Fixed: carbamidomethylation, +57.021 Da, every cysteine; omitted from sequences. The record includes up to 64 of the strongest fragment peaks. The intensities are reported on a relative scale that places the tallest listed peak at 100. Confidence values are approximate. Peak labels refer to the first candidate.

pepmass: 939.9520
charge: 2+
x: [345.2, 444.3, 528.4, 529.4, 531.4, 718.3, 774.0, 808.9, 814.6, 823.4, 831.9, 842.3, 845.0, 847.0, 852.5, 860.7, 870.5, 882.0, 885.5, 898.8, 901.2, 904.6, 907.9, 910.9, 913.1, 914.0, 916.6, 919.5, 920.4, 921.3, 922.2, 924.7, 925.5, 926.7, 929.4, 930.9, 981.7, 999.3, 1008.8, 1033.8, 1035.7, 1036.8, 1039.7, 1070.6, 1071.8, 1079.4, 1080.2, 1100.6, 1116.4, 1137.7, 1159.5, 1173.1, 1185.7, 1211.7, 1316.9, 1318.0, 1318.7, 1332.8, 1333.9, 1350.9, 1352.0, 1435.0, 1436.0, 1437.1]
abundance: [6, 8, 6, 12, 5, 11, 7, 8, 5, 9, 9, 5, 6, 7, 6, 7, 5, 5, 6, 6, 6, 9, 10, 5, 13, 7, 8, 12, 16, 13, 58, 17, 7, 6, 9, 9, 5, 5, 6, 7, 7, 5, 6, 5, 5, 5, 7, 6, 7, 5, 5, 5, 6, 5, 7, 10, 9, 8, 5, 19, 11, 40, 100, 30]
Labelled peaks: none made
Best match: no confident match

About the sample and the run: The sample was obtained from Selaginella moellendorffii. Proteins were digested with trypsin. Note that the instrument was Orbitrap Fusion Lumos. Fragment m/z values are accurate only to about 0.5.